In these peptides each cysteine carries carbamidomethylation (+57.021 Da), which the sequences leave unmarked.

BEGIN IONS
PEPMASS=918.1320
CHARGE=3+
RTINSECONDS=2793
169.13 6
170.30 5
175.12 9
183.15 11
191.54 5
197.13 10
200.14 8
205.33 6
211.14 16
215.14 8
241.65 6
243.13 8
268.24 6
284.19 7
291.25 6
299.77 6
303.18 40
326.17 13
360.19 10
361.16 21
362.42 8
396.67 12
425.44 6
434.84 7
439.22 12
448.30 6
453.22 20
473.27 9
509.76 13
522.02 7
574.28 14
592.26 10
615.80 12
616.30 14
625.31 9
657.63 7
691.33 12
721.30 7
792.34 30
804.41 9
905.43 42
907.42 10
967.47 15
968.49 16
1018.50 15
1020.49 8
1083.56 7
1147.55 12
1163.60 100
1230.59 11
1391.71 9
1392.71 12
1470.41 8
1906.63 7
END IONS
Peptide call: HHLDAM[Oxidation]AIIETLEVPVYLVSSN[Deamidated]GAR [low, 45%]; HH[Oxidation]LDAMAIIETLEVPVYLVSSN[Deamidated]GAR [very low, 25%]; H[Oxidation]HLDAMAIIETLEVPVYLVSSN[Deamidated]GAR [very low, 25%]
From protein: Cof-like hydrolase (Fjoh_2727, A5FGB8)
Residues: 55-79
Precursor neutral mass: 2751.374 Da
Identified fragments for the leading candidate:
| m/z | ion |
|---|---|
| 1163.60 | y11 |
| 905.43 | b8 |
| 303.18 | y3 |
| 792.34 | b7 |
| 361.16 | b6++ |
| 453.22 | b8++ |
| 967.47 | y9 |
| 1018.50 | b9 |
| 616.30 | b11-H2O++ isotope |
| 326.17 | int. EVP |
| 509.76 | b9++ |
| 396.67 | b7++ |
| 615.80 | b11-H2O++ |
| 1147.55 | b10 |
| 691.33 | y7 |
| 1392.71 | y13 isotope |
| 1230.59 | b11-H2O |
| 592.26 | y6 |
| 360.19 | int. PVY |
| 197.13 | int. VP |
| 175.12 | y1 |
| 1391.71 | y13 |
| 804.41 | y8 |
| 473.27 | int. PVYL |
| 243.13 | int. IE |
| 215.14 | int. TL |
| 721.30 | b6 |
| 169.13 | int. VP-CO |

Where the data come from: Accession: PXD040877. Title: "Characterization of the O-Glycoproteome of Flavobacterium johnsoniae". The sample material stems from Flavobacterium johnsoniae UW101. Conditions of this sample: strain: UW101; material: soluble fraction; extract: SDS-PAGE gel bands, trypsin digest. The protease here was trypsin. Tandem mass spectra were obtained on Orbitrap Fusion Lumos.